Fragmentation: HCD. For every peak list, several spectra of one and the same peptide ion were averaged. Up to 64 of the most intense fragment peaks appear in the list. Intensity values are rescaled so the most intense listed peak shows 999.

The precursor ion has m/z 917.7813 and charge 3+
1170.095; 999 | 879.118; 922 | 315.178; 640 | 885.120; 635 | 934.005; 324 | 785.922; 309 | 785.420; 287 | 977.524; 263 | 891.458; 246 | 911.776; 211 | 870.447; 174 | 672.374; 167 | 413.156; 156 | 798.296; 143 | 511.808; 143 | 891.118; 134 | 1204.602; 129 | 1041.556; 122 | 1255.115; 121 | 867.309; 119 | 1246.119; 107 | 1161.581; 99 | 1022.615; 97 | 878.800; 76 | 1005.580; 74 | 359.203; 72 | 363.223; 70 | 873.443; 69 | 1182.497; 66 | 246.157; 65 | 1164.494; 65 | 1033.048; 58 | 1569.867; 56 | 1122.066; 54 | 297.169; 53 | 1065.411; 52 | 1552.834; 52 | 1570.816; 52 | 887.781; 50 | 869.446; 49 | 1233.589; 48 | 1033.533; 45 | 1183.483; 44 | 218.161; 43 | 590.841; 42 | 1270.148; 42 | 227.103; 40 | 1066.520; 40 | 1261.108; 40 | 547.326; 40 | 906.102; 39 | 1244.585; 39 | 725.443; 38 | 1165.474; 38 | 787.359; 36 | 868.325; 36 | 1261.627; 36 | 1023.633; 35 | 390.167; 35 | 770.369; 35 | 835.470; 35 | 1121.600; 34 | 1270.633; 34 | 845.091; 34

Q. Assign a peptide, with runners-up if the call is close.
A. (itraq4)-TS(ph)PC(cam)QSPTVPEYSAPSLPIRPSR
Chance of being right: 99%

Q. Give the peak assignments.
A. 359.203 -> y3 | 725.443 -> y6 | 363.223 -> y6++ | 1022.615 -> y9 | 511.808 -> y9++ | 547.326 -> y10++ | 590.841 -> y11++ | 672.374 -> y12++ | 785.420 -> y14++ | 934.005 -> y17++ | 977.524 -> y18++ | 1041.556 -> y19++ | 1170.095 -> y21++ | 246.157 -> b1 | 413.156 -> b2 | 798.296 -> b5 | 1182.497 -> b9 | 1005.580 -> y9-NH3 | 1033.048 -> y19-NH3++ | 1161.581 -> y21-NH3++ | 1204.602 -> y22-H3PO4++ | 1244.585 -> y22-H2O++ | 315.178 -> b2-H3PO4 | 787.359 -> b6-H3PO4 | 867.309 -> b6-H2O | 1065.411 -> b8-H2O | 1164.494 -> b9-H2O | 1165.474 -> b9-NH3 | 218.161 -> a1 | 885.120 -> precursor-H3PO4+++ | 911.776 -> precursor-H2O+++ | 227.103 -> int PE | 390.167 -> int PEY | 785.922 -> y14++ isotope | 868.325 -> b6-H2O isotope | 1023.633 -> y9 isotope | 1033.533 -> y19-NH3++ isotope | 1183.483 -> b9 isotope